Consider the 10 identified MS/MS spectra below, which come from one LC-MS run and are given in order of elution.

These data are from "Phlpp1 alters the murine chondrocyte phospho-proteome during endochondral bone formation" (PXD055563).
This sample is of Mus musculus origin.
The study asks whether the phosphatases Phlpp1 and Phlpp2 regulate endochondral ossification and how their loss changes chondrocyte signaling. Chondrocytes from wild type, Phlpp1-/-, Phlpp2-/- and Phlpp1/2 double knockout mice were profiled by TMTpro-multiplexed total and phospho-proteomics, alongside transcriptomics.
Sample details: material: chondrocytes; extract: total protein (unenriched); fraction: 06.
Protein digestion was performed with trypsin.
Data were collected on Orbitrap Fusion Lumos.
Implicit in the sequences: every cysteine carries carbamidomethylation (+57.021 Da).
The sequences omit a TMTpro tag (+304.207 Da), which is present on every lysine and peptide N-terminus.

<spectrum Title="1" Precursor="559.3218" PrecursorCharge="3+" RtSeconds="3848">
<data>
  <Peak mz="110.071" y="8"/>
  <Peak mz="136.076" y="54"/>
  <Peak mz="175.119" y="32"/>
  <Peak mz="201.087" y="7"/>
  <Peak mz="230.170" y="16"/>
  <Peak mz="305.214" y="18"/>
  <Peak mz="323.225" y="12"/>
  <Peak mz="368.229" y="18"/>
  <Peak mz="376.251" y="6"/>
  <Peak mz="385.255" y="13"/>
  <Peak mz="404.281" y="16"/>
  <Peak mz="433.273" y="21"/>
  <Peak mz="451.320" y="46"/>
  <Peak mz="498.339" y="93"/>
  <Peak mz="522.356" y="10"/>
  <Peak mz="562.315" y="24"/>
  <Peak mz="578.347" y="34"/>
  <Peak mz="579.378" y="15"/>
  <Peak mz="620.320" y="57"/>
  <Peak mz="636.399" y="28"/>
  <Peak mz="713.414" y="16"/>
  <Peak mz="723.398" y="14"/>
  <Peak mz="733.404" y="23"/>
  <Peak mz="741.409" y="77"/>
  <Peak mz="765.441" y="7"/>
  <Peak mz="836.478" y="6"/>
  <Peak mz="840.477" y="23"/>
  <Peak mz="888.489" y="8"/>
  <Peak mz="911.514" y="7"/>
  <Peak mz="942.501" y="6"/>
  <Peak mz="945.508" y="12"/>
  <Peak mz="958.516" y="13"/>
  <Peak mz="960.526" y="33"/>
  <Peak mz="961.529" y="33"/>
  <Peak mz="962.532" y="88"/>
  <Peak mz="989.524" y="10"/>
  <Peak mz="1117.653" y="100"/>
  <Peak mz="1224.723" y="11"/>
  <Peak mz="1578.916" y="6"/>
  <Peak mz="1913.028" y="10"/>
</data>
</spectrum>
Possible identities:
1) VSSYVAEGGAK (0.99)
Matched intensity: 36%
Annotated peaks: 136.076 Imm-Y; 305.214 whole tag; 404.281 b1; 451.320 y1; 522.356 y2; 578.347 b3; 579.378 y3; 636.399 y4; 713.414 a4; 723.398 b4-H2O; 741.409 b4; 765.441 y5; 836.478 y6; 840.477 b5; 911.514 b6
Likely also present: AEDLPLR, 2+, precursor 559.33. Ions: 175.119 y1; 385.255 y3; 498.339 y4; 620.320 b3; 733.404 b4

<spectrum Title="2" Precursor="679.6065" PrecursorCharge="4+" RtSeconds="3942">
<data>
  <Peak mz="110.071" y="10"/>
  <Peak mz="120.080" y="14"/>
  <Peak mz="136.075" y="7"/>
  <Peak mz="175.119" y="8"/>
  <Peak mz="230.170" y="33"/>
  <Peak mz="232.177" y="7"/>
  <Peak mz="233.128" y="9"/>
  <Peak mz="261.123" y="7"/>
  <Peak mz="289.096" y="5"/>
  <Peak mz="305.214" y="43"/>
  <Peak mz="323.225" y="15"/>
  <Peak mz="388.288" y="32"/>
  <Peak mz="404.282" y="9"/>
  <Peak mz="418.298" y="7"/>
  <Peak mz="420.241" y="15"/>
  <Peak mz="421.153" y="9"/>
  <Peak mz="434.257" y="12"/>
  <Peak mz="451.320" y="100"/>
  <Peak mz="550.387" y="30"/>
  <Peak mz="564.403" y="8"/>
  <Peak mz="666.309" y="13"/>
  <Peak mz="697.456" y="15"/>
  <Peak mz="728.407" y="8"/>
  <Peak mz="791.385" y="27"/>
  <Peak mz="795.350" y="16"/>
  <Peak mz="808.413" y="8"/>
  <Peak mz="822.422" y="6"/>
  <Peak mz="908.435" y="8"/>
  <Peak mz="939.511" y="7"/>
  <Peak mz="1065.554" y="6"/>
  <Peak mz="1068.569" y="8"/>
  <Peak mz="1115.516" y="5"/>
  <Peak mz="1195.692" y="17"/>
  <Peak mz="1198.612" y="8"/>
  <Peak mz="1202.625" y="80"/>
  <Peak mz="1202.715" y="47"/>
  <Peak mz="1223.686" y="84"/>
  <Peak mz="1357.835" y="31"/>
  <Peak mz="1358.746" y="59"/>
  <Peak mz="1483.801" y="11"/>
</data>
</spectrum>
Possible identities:
1) EQNDKPYCQSCFVK (0.99)
Matched intensity: 44%
Annotated peaks: 120.080 Imm-F; 136.075 Imm-Y; 305.214 whole tag; 421.153 int PYC; 434.257 b1; 451.320 y1; 550.387 y2; 697.456 y3; 791.385 b4; 822.422 b8++; 1195.692 a5; 1223.686 b5; 1483.801 b7

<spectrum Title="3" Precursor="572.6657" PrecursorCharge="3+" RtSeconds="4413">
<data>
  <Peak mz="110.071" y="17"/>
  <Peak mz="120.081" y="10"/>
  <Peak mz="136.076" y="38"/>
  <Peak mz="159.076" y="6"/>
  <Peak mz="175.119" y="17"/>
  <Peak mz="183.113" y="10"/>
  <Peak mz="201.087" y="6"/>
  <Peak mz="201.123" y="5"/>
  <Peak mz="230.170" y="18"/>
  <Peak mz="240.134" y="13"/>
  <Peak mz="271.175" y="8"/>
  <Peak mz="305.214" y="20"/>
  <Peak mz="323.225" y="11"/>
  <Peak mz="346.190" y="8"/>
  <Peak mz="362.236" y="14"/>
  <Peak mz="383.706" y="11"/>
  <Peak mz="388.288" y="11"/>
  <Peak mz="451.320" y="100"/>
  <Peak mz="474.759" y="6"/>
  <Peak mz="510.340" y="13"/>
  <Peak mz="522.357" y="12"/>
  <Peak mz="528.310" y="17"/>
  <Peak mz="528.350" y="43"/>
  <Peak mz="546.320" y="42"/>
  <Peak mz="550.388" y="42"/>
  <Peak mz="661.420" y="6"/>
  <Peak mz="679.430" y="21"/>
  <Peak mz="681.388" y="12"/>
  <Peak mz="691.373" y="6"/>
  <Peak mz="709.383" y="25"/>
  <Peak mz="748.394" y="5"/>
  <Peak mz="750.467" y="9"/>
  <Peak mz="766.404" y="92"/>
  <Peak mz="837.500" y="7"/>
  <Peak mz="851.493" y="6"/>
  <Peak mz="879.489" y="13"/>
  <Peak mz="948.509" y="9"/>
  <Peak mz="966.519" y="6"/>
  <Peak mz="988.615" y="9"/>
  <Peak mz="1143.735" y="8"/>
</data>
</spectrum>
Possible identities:
1) GPSYGLSAEVK (0.99)
Matched intensity: 71%
Annotated peaks: 136.076 Imm-Y; 159.076 int SA; 183.113 int LS-H2O; 201.087 int AE; 201.123 int LS; 305.214 whole tag; 362.236 b1; 451.320 y1; 528.310 b3-H2O; 546.320 b3; 550.388 y2; 661.420 y3-H2O; 679.430 y3; 681.388 a4; 691.373 b4-H2O; 709.383 b4; 748.394 b5-H2O; 750.467 y4; 766.404 b5; 837.500 y5; 851.493 a6; 879.489 b6; 948.509 b7-H2O; 966.519 b7

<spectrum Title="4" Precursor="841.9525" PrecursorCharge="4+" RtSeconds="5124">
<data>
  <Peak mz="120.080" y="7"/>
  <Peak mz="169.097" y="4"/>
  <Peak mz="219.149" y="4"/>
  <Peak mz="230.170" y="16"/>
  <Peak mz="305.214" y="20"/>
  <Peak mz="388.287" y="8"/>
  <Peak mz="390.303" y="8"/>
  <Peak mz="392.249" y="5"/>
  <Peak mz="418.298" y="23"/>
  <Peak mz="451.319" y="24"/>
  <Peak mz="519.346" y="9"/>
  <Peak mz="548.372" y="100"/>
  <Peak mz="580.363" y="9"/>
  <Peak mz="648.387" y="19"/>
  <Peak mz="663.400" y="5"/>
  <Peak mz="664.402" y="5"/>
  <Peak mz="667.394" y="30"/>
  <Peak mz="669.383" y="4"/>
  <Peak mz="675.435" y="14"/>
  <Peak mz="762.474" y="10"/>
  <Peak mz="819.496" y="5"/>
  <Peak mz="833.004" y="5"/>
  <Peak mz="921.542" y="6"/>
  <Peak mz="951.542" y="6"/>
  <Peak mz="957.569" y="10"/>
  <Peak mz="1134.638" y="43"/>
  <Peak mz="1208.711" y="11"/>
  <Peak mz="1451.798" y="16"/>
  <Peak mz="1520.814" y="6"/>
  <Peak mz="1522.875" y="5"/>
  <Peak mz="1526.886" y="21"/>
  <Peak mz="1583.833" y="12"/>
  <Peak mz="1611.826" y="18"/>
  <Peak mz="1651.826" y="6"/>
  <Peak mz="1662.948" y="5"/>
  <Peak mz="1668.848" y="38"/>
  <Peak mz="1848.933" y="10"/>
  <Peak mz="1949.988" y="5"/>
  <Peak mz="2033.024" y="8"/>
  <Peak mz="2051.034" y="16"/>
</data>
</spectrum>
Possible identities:
1) LKENDENCGPTTTVFVGNISEK (0.90)
Matched intensity: 47%
Annotated peaks: 120.080 Imm-F; 305.214 whole tag; 390.303 a1; 418.298 b1; 451.319 y1; 580.363 y2; 667.394 y3; 669.383 b6++; 762.474 y4-H2O; 951.542 y6; 1208.711 b5; 1451.798 b7; 1583.833 a8; 1611.826 b8; 1651.826 b9-NH3; 1668.848 b9; 1848.933 b11-H2O; 1949.988 b12-H2O; 2051.034 b13-H2O

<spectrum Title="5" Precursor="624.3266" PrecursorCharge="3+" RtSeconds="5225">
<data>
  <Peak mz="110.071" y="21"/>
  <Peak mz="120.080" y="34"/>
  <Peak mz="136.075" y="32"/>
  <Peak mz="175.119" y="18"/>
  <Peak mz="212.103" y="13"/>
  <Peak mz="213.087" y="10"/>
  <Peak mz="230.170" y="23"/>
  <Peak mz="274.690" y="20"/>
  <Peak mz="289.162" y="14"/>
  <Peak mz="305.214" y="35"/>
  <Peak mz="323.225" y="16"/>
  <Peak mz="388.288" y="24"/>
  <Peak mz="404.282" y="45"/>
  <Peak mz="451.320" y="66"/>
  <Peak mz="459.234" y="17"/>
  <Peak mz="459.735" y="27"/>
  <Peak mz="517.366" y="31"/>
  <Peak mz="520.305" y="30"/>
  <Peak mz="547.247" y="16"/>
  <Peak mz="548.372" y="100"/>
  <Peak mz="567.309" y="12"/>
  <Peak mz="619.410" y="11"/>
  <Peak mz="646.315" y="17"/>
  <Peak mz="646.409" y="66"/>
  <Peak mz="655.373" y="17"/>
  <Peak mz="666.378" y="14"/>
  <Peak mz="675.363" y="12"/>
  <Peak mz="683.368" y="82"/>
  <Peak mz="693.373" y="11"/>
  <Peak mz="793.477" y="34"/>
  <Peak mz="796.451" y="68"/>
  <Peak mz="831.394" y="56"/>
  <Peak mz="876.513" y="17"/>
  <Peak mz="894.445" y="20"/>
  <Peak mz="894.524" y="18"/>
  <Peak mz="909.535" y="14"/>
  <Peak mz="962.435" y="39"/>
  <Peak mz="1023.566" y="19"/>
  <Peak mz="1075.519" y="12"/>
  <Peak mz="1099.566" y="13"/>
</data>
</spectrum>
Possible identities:
1) GASYLLMGQVEENR (0.99)
Matched intensity: 39%
Annotated peaks: 136.075 Imm-Y; 175.119 y1; 289.162 y2; 305.214 whole tag; 520.305 b3; 547.247 y4; 646.315 y5; 655.373 a4; 683.368 b4; 796.451 b5; 831.394 y7; 909.535 b6; 962.435 y8; 1075.519 y9

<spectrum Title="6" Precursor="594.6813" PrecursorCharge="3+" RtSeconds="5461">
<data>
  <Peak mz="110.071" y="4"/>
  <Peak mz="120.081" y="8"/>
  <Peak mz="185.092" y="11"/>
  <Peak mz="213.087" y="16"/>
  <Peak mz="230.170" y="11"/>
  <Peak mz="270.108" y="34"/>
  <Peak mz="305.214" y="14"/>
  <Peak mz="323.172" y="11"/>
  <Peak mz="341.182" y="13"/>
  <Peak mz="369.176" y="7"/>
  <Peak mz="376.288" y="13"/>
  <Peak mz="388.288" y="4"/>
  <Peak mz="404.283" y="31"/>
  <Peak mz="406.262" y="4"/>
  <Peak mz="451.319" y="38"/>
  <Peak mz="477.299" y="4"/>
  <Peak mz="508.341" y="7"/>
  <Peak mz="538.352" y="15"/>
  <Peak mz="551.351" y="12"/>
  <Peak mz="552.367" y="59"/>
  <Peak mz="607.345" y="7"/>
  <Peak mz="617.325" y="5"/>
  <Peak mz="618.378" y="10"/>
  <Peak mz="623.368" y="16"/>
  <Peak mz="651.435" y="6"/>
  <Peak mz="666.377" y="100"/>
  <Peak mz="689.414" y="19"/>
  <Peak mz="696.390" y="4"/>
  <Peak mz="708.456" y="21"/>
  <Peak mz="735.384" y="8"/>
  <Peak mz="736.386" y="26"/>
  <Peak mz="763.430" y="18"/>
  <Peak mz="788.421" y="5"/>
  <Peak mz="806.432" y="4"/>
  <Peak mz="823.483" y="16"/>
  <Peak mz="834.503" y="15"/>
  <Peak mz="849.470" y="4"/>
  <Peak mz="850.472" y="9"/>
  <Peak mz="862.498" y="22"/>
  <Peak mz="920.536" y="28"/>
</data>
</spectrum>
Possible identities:
1) VFDPVPDGVTK (0.99)
Matched intensity: 72%
Annotated peaks: 120.081 Imm-F; 185.092 int DP-CO; 213.087 int DP; 270.108 int PDG; 305.214 whole tag; 369.176 int VPDG; 376.288 a1; 404.283 b1; 451.319 y1; 551.351 b2; 552.367 y2; 607.345 y9-H2O++; 651.435 y3; 666.377 b3; 708.456 y4; 763.430 b4; 823.483 y5; 834.503 a5; 862.498 b5; 920.536 y6

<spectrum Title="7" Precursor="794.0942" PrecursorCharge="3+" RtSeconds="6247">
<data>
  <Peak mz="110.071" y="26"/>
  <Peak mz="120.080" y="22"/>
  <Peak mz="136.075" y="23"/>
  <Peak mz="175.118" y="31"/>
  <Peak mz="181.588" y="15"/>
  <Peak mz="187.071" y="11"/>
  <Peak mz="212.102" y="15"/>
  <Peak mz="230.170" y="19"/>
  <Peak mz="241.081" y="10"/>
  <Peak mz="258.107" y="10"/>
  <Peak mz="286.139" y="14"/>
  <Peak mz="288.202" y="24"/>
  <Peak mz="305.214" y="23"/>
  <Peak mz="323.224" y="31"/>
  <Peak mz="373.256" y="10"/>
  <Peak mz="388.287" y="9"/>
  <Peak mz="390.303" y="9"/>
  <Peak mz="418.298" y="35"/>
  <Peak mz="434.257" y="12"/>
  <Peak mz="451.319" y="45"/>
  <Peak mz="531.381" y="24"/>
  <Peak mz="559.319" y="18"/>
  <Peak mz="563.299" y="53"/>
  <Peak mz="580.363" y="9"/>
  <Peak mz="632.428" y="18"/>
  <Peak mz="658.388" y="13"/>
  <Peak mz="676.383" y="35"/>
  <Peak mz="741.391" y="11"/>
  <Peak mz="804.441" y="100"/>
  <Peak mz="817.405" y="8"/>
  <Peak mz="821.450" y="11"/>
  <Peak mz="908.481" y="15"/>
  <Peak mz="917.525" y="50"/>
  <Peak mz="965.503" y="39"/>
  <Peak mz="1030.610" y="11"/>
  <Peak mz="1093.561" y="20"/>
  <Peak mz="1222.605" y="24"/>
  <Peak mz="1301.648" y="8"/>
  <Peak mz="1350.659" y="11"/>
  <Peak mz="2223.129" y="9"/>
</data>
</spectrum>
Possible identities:
1) EELQLLQEQGSYVGEVVR (0.99)
Matched intensity: 60%
Annotated peaks: 136.075 Imm-Y; 175.118 y1; 187.071 int GE; 258.107 int QE; 286.139 int VGE; 305.214 whole tag; 373.256 y3; 434.257 b1; 559.319 y5; 563.299 b2; 658.388 y6; 676.383 b3; 804.441 b4; 821.450 y7; 908.481 y8; 917.525 b5; 965.503 y9; 1030.610 b6; 1093.561 y10; 1222.605 y11; 1350.659 y12

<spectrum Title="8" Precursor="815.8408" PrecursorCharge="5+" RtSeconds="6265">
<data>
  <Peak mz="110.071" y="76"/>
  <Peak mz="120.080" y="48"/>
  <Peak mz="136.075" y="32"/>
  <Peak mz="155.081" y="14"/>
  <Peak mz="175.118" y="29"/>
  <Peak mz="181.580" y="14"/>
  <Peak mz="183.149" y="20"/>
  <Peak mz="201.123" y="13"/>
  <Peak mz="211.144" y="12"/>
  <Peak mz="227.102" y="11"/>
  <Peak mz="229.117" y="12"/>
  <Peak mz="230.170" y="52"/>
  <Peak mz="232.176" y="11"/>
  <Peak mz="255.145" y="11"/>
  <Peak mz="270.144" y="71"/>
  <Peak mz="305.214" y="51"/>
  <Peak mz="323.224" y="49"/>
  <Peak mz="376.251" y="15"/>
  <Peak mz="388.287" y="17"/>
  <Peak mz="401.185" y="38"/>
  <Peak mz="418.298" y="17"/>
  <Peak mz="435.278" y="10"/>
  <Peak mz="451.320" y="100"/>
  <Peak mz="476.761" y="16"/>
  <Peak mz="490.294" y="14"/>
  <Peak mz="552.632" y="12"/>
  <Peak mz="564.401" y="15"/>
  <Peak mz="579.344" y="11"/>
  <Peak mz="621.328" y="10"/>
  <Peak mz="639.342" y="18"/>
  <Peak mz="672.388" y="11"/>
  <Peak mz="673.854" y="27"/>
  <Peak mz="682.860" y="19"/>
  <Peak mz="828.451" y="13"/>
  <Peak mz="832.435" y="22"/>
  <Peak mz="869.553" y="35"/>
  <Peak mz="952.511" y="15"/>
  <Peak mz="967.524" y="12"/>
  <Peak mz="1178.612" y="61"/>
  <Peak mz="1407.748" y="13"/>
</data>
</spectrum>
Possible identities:
1) RDNYVPEVSALDQEIIEVDPDTKEM(ox)LK (0.90)
Matched intensity: 36%
Annotated peaks: 136.075 Imm-Y; 305.214 whole tag; 451.320 y1; 476.761 b5++; 564.401 y2; 639.342 b8++; 673.854 b9-H2O++; 682.860 b9++; 832.435 b12++; 952.511 b5; 1178.612 b7

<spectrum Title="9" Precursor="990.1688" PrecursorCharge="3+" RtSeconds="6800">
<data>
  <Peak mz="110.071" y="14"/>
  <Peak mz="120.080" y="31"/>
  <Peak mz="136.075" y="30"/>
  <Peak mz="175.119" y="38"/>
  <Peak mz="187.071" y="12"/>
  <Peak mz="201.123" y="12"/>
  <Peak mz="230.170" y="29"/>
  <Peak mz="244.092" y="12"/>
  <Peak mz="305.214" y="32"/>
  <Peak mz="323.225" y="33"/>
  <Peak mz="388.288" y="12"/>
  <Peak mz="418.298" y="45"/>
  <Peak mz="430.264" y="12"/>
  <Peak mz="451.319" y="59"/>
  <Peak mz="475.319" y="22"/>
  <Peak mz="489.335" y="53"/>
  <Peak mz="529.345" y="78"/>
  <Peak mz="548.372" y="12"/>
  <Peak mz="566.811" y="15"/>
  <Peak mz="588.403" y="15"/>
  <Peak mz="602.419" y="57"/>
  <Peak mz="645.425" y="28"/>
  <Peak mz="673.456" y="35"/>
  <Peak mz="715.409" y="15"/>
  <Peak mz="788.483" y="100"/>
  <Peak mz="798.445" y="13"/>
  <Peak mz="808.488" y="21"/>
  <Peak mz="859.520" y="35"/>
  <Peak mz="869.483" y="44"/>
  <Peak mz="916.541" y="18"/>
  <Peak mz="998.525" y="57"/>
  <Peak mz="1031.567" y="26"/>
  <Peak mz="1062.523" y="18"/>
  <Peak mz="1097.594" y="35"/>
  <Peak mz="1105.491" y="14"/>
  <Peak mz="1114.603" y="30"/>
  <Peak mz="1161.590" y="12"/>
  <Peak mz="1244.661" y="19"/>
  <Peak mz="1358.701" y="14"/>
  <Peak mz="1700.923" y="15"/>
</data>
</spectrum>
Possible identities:
1) LALADAGDTVEDANFVEAM(ox)ADAGILR (0.99)
Matched intensity: 72%
Annotated peaks: 120.080 Imm-F; 175.119 y1; 187.071 int AD; 201.123 int TV; 244.092 int DAG; 305.214 whole tag; 418.298 b1; 489.335 b2; 529.345 y5; 602.419 b3; 673.456 b4; 715.409 y7; 788.483 b5; 798.445 y8-CH4SO; 859.520 b6; 869.483 y9-CH4SO; 916.541 b7; 998.525 y10-CH4SO; 1031.567 b8; 1062.523 y10; 1097.594 y11-CH4SO; 1114.603 b9-H2O; 1161.590 y11; 1244.661 y12-CH4SO; 1358.701 y13-CH4SO

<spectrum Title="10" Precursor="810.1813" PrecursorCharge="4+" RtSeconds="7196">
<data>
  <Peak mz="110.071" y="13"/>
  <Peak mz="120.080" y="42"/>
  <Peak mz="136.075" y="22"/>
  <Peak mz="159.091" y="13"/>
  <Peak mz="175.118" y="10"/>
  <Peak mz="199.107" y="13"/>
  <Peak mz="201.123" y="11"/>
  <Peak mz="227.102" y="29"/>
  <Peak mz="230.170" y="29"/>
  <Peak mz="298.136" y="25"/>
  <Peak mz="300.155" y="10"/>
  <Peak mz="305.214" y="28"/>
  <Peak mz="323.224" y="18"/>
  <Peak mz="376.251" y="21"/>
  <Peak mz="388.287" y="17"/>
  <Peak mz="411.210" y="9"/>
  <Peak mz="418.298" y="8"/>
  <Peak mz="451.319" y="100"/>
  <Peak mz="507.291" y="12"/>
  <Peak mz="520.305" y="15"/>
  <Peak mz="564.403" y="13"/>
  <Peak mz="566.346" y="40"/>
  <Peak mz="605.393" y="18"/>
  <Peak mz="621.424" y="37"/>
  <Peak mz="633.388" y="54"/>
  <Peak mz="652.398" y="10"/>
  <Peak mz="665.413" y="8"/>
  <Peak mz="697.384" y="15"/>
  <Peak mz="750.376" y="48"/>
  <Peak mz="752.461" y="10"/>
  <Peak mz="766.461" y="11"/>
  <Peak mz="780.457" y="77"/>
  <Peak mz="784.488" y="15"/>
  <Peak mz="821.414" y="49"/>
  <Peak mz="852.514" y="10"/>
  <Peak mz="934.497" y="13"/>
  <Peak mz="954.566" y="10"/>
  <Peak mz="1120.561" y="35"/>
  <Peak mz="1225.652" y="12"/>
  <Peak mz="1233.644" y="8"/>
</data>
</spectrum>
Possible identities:
1) GTGLFPSNFVTTDLSTEVETATVDK (0.90)
Matched intensity: 44%
Annotated peaks: 120.080 Imm-F; 305.214 whole tag; 451.319 y1; 520.305 b3; 566.346 y2; 605.393 a4; 633.388 b4; 665.413 y3; 752.461 a5; 766.461 y4; 780.457 b5; 1225.652 b9